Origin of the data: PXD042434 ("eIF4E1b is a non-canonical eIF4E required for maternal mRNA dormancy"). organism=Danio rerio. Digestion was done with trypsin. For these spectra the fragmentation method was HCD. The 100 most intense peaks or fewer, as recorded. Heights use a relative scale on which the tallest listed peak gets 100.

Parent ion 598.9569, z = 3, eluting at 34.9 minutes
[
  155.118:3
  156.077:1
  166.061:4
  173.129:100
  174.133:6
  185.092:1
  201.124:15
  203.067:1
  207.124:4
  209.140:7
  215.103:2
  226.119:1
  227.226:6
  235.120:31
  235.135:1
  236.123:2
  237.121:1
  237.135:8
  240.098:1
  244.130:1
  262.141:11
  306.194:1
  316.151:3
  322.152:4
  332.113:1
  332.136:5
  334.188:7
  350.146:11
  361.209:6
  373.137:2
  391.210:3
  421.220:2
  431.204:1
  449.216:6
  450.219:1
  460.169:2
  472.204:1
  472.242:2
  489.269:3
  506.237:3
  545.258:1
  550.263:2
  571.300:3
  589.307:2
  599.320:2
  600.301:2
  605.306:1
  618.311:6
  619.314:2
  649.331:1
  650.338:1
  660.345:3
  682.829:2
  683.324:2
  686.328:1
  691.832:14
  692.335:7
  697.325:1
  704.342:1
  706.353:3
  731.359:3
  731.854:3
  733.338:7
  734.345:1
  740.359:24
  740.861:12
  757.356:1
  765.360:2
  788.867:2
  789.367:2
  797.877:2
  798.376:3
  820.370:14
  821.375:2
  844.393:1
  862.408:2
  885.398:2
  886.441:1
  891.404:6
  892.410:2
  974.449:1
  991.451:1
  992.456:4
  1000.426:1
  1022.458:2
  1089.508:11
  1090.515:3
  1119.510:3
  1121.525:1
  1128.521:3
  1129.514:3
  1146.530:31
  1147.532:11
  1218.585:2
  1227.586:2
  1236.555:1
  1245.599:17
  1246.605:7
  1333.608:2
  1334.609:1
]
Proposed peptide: TVDPHVGPTASDEQVDK
Chance of being right: 0.99
Close rivals: none close
Molecular formula: C75H119N21O30; Share of listed intensity explained: 86%; Bond coverage: 14 of 16; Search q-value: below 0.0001; Source protein: X-ray repair cross-complementing protein 6 isoform X1 (xrcc6, A0AC58GUY6); Position in protein: 442-458; Observed mass: 1793.849 Da
Fragment annotation: a2 = 173.13 | a2 M+1 = 174.13 | b2 = 201.12 | internal-SD = 203.07 | internal-PH-CO = 207.12 | internal-HV-CO = 209.14 | internal-VD = 215.10 | internal-PH = 235.12 | internal-PH M+1 = 236.12 | internal-HV = 237.14 | y2-H2O = 244.13 | y2 = 262.14 | b3 = 316.15 | internal-PHV = 334.19 | internal-DPH = 350.15 | y3 = 361.21 | internal-DEQ = 373.14 | internal-PHVG = 391.21 | internal-VDPH = 449.22 | internal-VDPH M+1 = 450.22 | internal-SDEQ = 460.17 | internal-DEQV = 472.20 | y4-NH3 = 472.24 | y4 = 489.27 | y10(2+) = 545.26 | b5 = 550.26 | internal-PHVGPT = 589.31 | y5 = 618.31 | y5 M+1 = 619.31 | b6 = 649.33 | y13-H2O(2+) = 682.83 | y13-H2O(2+) M+1 = 683.32 | y13(2+) = 691.83 | y13(2+) M+1 = 692.34 | b7 = 706.35 | y14-H2O(2+) = 731.36 | y14-H2O(2+) M+1 = 731.85 | y6 = 733.34 | y6 M+1 = 734.35 | y14(2+) = 740.36 | y14(2+) M+1 = 740.86 | y15-H2O(2+) = 788.87 | y15-H2O(2+) M+1 = 789.37 | y15(2+) = 797.88 | y15(2+) M+1 = 798.38 | y7 = 820.37 | y7 M+1 = 821.38 | b9-H2O = 886.44 | y8 = 891.40 | y8 M+1 = 892.41 | y9-H2O = 974.45 | y9 = 992.46 | y10 = 1089.51 | y10 M+1 = 1090.52 | y11-H2O = 1128.52 | y11-H2O M+1 = 1129.51 | y11 = 1146.53 | y11 M+1 = 1147.53 | y12-H2O = 1227.59 | y12 = 1245.60 | y12 M+1 = 1246.61